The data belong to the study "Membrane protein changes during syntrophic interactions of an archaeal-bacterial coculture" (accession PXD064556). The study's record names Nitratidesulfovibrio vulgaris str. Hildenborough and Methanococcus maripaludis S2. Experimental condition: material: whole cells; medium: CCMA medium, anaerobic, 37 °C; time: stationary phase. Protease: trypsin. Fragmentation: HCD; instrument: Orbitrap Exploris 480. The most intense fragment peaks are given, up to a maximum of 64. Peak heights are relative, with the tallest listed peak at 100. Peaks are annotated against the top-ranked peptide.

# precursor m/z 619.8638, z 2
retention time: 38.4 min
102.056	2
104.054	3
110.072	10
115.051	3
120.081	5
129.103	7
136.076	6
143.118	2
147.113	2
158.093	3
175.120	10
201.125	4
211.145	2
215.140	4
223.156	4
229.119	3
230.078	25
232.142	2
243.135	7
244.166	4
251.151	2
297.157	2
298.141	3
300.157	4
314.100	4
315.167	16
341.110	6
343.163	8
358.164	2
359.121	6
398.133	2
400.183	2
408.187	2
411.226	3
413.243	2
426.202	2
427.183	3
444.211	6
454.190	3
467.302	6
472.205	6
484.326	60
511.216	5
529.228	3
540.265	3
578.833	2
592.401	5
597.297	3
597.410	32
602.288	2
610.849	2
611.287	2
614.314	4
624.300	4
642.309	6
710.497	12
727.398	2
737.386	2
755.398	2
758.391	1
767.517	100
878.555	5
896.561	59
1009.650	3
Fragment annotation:
m/z 175.120: y1 +R
m/z 484.326: y4 +PLV
m/z 597.410: y5 +I
m/z 710.497: y6 +L
m/z 767.517: y7 +G
m/z 896.561: y8 +E
m/z 1009.650: y9 +L
m/z 115.051: b2 +GG
m/z 230.078: b3 +D
m/z 343.163: b4 +L
m/z 472.205: b5 +E
m/z 529.228: b6 +G
m/z 642.309: b7 +L
m/z 755.398: b8 +I
m/z 158.093: y1-NH3
m/z 467.302: y4-NH3
m/z 878.555: y8-H2O
m/z 511.216: b6-H2O
m/z 624.300: b7-H2O
m/z 737.386: b8-H2O
m/z 315.167: a4
m/z 444.211: a5
m/z 614.314: a7
m/z 727.398: a8
m/z 201.125: internal-DL-CO
m/z 211.145: internal-IP
m/z 215.140: internal-LE-CO
m/z 229.119: internal-DL
m/z 243.135: internal-LE
m/z 300.157: internal-LEG
m/z 358.164: internal-DLE
m/z 413.243: internal-LEGL
m/z 102.056: imm E
Candidate: GGDLEGLIPLVR (confidence 99%)
Formula: C55H95N15O17
Calculated monoisotopic mass: 1237.7030 Da
Precursor error: +8.1 ppm
Cleavages seen: 8 of 11
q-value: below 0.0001
From protein: UDP-N-acetylmuramoylalanine--D-glutamate ligase (murD, Q728U6)
Organism: Nitratidesulfovibrio vulgaris
Observed mass: 1237.713 Da